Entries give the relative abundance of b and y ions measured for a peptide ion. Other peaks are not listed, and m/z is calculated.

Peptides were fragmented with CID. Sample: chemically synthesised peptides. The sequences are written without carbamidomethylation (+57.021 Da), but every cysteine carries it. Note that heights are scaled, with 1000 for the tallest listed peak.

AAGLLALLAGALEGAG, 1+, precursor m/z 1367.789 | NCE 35
    (1292.757,1000) b15
    (1164.699,550) b13
    (1221.720,460) b14
    (922.572,380) b11
    (1035.656,320) b12
    (851.535,150) b10
    (794.513,110) b9
    (723.476,70) b8
    (610.392,40) b7
    (758.404,20) y9

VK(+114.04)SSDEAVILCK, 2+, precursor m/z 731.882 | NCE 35
    (1121.551,1000) y10
    (533.312,270) y4
    (631.305,240) b5
    (420.228,230) y3
    (682.348,230) y11++
    (1043.537,230) b9
    (1034.519,210) y9
    (342.214,200) b2
    (930.453,190) b8
    (703.417,180) y6
    (1156.621,130) b10
    (307.143,120) y2
    (832.460,120) y7
    (429.246,110) b3
    (632.380,100) y5
    (947.487,80) y8
    (831.384,70) b7
    (1316.651,40) b11
    (416.733,30) y7++
    (465.730,30) b8++
    (561.279,30) y10++
    (760.347,30) b6
    (352.212,20) y6++
    (522.272,20) b9++
    (578.814,20) b10++
    (658.829,20) b11++
    (380.677,10) b6++
    (474.247,10) y8++
    (516.278,10) b4
    (517.763,10) y9++

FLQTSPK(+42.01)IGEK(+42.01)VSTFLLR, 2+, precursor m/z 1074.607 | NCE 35
    (1191.673,1000) y10
    (1571.916,930) y13
    (736.435,490) y6
    (786.461,360) y13++
    (957.540,230) b8
    (1304.757,210) y11
    (944.531,180) y16++
    (1005.609,170) y8
    (1412.778,160) b12
    (835.504,150) y7
    (1658.948,150) y14
    (548.355,120) y4
    (577.298,100) b5
    (649.403,90) y5
    (1134.652,90) y9
    (1759.995,90) y15
    (401.287,80) y3
    (829.977,60) y14++
    (1313.710,60) b11
    (844.456,50) b7
    (1143.604,40) b10
    (1499.810,40) b13
    (1600.858,40) b14
    (389.218,30) b3
    (490.266,30) b4
    (1474.863,30) y12
    (1747.927,30) b15
    (1974.095,30) b17
    (737.935,20) y12++
    (880.501,20) y15++
    (1014.562,20) b9
    (1861.011,20) b16

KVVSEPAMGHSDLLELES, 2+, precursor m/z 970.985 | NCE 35
    (918.464,1000) b17++
    (853.943,570) b16++
    (797.401,380) b15++
    (1398.657,190) y13
    (1464.752,100) b14
    (543.314,90) b5
    (842.444,80) b8
    (732.879,70) b14++
    (1036.524,70) b10
    (1099.527,70) y10
    (1238.583,70) b12
    (1351.667,70) b13
    (676.337,40) b13++
    (1614.732,40) y15
    (711.404,30) b7
    (899.466,30) b9
    (1123.556,30) b11
    (1230.567,30) y11
    (1593.794,30) b15
    (703.387,20) y6
    (906.938,20) y17++
    (1042.505,20) y9
    (1527.700,20) y14
    (1713.800,20) y16
    (327.239,10) b3
    (590.303,10) y5
    (619.795,10) b12++
    (857.404,10) y16++
    (905.446,10) y8

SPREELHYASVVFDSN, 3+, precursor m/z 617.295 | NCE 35
    (684.849,1000) b12++
    (859.413,940) b15++
    (815.897,560) b14++
    (758.383,520) b13++
    (635.315,140) b11++
    (599.278,120) b5
    (482.188,100) y4
    (626.304,100) y11++
    (506.746,80) b8++
    (581.257,60) y5
    (542.265,50) b9++
    (585.781,50) b10++
    (335.120,40) y3
    (220.093,30) y2
    (300.143,20) b5++
    (569.762,20) y10++
    (712.362,20) b6
    (425.214,10) b7++
    (470.236,10) b4

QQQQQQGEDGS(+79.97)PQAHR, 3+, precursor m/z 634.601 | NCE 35
    (567.222,1000) y10++
    (304.667,620) y5++
    (695.281,460) y12++
    (416.677,440) y7++
    (474.190,390) y8++
    (608.326,260) y5
    (759.310,260) y13++
    (511.274,220) y4
    (257.124,190) b2
    (823.339,190) y14++
    (312.178,150) y2
    (383.215,150) y3
    (385.183,120) b3
    (947.373,100) y8
    (832.346,90) y7
    (538.711,80) y9++
    (388.166,70) y6++
    (775.325,70) y6
    (864.342,70) b15++
    (513.242,60) b4
    (1070.450,60) b9
    (1133.437,60) y10
    (769.359,40) b6
    (641.300,30) b5
    (256.140,20) y4++
    (955.423,20) b8
    (826.380,10) b7

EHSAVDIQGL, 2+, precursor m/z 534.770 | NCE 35
    (880.416,1000) b8
    (469.222,630) b9++
    (752.357,600) b7
    (524.246,410) b5
    (189.123,370) y2
    (440.712,360) b8++
    (317.182,320) y3
    (376.682,260) b7++
    (639.273,240) b6
    (545.293,150) y5
    (937.437,140) b9
    (430.266,110) y4
    (425.178,40) b4
    (644.361,30) y6
    (267.109,20) b2
    (354.141,20) b3
    (802.430,20) y8

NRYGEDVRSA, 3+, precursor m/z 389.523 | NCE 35
    (310.643,1000) b5++
    (547.283,980) y5
    (333.188,720) y3
    (368.156,710) b6++
    (432.257,590) y4
    (274.145,490) y5++
    (271.151,380) b2
    (448.709,350) y8++
    (620.279,290) b5
    (417.691,250) b7++
    (491.236,220) b4
    (495.741,150) b8++
    (434.215,130) b3
    (539.257,130) b9++
    (735.306,110) b6
    (216.632,100) y4++
    (526.760,100) y9++
    (177.087,60) y2
    (246.122,60) b4++
    (338.667,60) y6++
    (367.177,60) y7++
    (136.079,30) b2++
    (676.326,30) y6
    (217.611,20) b3++

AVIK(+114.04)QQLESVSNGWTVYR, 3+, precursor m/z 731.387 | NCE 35
    (982.474,1000) y8
    (538.298,680) y4
    (895.442,530) y7
    (781.399,460) y6
    (605.843,390) b10++
    (827.931,360) b14++
    (954.982,320) y15++
    (338.182,290) y2
    (649.312,290) y11++
    (705.854,270) y12++
    (878.455,260) b15++
    (782.452,250) b6
    (724.378,230) y5
    (437.251,220) y3
    (1011.524,210) y16++
    (526.335,180) b4
    (584.791,160) y10++
    (927.989,160) b16++
    (1024.579,160) b8
    (556.309,150) b9++
    (654.393,150) b5
    (1009.521,140) b17++
    (833.913,110) y14++
    (491.741,100) y8++
    (1168.575,100) y10
    (769.884,90) y13++
    (1210.679,80) b10
    (284.197,70) b3
    (512.793,70) b8++
    (1111.611,70) b9
    (541.275,60) y9++
    (1081.542,60) y9
    (448.225,50) y7++
    (1297.617,40) y11
    (362.692,20) y5++
    (734.891,20) b13++
    (391.203,10) y6++
    (1061.058,10) y17++